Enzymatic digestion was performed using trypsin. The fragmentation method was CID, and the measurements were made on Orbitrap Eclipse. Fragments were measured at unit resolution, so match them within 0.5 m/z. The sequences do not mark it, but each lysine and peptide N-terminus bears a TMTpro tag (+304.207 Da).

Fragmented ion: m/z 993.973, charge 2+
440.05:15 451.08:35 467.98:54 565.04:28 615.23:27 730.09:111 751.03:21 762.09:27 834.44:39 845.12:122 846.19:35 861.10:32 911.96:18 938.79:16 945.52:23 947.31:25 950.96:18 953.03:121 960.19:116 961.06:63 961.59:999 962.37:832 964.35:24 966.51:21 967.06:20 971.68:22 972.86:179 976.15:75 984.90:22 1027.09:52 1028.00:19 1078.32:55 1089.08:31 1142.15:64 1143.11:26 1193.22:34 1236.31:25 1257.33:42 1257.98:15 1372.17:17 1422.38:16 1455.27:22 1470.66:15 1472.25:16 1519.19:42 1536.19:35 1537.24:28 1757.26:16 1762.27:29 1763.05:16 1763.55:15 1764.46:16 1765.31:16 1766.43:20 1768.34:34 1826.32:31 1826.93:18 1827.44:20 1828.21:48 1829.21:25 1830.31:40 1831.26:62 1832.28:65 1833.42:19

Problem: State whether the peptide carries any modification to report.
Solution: Yes. To be listed: oxidation on M7.

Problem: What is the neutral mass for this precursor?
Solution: Computed: 1985.931 Da. Method: (m/z − 1.00728) × 2.

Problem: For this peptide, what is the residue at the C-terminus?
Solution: K, that is, lysine.

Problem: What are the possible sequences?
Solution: YFDDDEM(ox)WNK (prob. 99%)

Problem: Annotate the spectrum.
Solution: 440.05 a1, 451.08 y1, 467.98 b1, 565.04 y2, 615.23 b2, 730.09 b3, 845.12 b4, 846.19 b4 13C, 960.19 b5, 961.06 b5 13C, 984.90 parent-H2O²⁺, 1089.08 b6, 1142.15 y6, 1143.11 y6 13C, 1236.31 b7, 1257.33 y7, 1422.38 b8